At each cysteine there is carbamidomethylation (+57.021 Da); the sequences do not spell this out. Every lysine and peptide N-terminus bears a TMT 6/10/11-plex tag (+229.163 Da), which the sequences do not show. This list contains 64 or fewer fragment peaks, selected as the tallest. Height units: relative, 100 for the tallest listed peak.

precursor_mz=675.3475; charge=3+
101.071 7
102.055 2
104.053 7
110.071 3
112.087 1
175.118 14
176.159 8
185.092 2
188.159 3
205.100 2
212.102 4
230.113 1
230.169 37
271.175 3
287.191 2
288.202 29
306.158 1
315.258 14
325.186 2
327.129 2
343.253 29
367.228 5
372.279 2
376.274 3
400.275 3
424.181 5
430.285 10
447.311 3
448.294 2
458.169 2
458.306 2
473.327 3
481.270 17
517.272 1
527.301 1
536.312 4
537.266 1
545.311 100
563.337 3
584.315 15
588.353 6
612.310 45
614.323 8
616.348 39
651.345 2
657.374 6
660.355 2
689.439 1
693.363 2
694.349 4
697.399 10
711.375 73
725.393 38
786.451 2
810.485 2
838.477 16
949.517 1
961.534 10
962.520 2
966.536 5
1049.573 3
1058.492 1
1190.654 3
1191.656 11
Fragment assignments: y(1) +R = 175.118, y(2) +I = 288.202, y(4) +ND = 517.272, y(5) +P = 614.323, y(6) +P = 711.375, y(9) +TMD = 1058.492, b(1) +H = 367.228, b(2) +N = 481.270, b(3) +M = 612.310, b(4) +L = 725.393, b(5) +L = 838.477, b(6) +Q = 966.536, y(2)-NH3 = 271.175, y(6)-H2O = 693.363, y(6)-NH3 = 694.349, b(6)-NH3 = 949.517, b(7)-H2O = 1049.573, a(3) = 584.315, a(4) = 697.399, a(5) = 810.485, internal PN = 212.102, internal QT = 230.113, internal PND = 327.129, internal DPPN = 424.181, internal PPNDI = 537.266, imm(Q) = 101.071, imm(M) = 104.053, imm(H) = 110.071, imm(R-NH3) = 112.087, tag ion = 230.169
Proposed sequence: HNMLLQTMDPPNDIR
Reliability: 99%
Modifications: only the fixed ones
Calculated mass: 2023.0182 Da
Precursor error: +1.2 ppm
Bond coverage: 11 of 14
From protein: FAS1 domain-containing protein (NEMVEDRAFT_v1g238669, A7RJ38)
Location: 198-212
Neutral mass: 2023.021 Da

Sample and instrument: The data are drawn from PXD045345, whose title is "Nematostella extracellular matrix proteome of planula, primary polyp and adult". Organism: Nematostella vectensis. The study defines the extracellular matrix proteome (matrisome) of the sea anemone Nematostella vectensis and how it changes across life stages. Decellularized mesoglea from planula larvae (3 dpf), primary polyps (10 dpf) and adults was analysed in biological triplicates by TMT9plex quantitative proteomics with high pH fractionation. Experimental condition: material: decellularized mesoglea (extracellular matrix). Digestion: trypsin. The data come from Q Exactive.